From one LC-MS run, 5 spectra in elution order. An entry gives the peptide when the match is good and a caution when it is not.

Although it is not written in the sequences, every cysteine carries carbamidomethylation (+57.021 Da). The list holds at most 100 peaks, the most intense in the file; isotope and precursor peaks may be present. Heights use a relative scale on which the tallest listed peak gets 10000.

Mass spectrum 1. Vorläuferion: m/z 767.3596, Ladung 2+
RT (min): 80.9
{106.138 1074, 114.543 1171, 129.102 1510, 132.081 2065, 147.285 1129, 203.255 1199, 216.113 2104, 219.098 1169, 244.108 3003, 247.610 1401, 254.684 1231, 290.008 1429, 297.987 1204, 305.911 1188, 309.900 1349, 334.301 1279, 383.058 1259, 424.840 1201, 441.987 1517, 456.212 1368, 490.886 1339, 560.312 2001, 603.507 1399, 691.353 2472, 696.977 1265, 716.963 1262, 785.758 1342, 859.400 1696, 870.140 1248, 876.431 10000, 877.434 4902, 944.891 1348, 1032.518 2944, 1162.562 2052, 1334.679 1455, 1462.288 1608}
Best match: GWEEGVGQMSLGQR
Chance of being right: 90%
Marked peaks: 216.11 -> a2+ | 244.11 -> b2+ | 560.31 -> y5+ | 691.35 -> y6+ | 859.40 -> y8-NH3+ | 876.43 -> y8+ | 877.43 -> y8+ isotope | 1032.52 -> y10+

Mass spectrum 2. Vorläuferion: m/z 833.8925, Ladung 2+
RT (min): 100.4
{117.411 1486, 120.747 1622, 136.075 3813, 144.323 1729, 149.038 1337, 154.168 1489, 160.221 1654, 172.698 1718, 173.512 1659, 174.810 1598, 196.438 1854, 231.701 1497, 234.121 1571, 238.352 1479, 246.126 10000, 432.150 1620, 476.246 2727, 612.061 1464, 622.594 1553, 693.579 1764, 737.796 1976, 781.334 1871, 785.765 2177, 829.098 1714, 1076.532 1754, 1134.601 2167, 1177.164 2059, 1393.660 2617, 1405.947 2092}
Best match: CITDTMQELVNQSK
Chance of being right: 60%
Marked peaks: 246.13 -> a2+ | 476.25 -> y4+ | 1076.53 -> y9+ | 1393.66 -> y12+

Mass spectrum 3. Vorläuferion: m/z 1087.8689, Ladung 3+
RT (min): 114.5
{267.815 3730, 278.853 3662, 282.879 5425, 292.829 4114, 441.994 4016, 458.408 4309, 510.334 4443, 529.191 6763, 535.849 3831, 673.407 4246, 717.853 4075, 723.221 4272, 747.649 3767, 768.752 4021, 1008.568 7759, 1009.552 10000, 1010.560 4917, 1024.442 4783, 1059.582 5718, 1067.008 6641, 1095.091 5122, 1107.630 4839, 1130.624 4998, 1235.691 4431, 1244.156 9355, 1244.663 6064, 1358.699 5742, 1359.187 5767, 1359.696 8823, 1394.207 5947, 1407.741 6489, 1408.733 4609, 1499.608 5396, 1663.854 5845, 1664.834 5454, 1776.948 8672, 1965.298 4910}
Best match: TGSDNADNGGNAAVLQLQQGDQVYVRMLAQK
Chance of being right: 90%
Marked peaks: 529.19 -> b6-NH3+ | 1008.57 -> y8+ | 1009.55 -> y17++ | 1107.63 -> y9+ | 1235.69 -> y10+ | 1244.16 -> y23++ | 1244.66 -> y23++ isotope | 1358.70 -> y25++ | 1394.21 -> y26++ | 1407.74 -> y12+ | 1408.73 -> y12+ isotope | 1663.85 -> y14+ | 1776.95 -> y15+

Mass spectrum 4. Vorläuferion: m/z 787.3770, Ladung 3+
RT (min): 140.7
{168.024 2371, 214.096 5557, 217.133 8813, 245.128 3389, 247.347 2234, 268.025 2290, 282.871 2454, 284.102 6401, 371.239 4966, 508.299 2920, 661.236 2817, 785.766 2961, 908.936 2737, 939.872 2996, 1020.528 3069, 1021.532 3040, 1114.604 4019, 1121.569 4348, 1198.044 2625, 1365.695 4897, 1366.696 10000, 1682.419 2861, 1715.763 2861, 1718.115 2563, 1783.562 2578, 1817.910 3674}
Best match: WNPFATDYPFTTFTYHPVR
Chance of being right: 90%
Marked peaks: 284.10 -> b2-NH3+ | 371.24 -> y3+ | 508.30 -> y4+ | 1020.53 -> y8+ | 1021.53 -> y8+ isotope | 1121.57 -> y9+ | 1365.70 -> y11+

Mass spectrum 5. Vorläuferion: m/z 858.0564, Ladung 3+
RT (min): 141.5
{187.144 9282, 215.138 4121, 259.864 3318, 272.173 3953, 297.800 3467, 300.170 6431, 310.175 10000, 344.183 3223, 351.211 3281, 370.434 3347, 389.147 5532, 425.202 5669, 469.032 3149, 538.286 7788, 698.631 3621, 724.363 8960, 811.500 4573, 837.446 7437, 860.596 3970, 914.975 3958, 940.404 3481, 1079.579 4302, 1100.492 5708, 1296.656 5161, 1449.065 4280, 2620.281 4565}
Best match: ITLDDANMENCSEELLWLDYK
Chance of being right: 90%
Marked peaks: 187.14 -> a2+ | 215.14 -> b2+ | 272.17 -> internal LW-CO | 300.17 -> internal LW | 310.18 -> y2+ | 425.20 -> y3+ | 538.29 -> y4+ | 724.36 -> y5+ | 837.45 -> y6+ | 1079.58 -> y8+

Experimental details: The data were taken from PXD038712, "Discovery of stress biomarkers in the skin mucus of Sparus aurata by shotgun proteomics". The sample was prepared from Sparus aurata. Conditions of this sample: material: skin mucus; treatment: hypoxia. Proteins were subjected to digestion with trypsin. Note that the instrument was Q Exactive.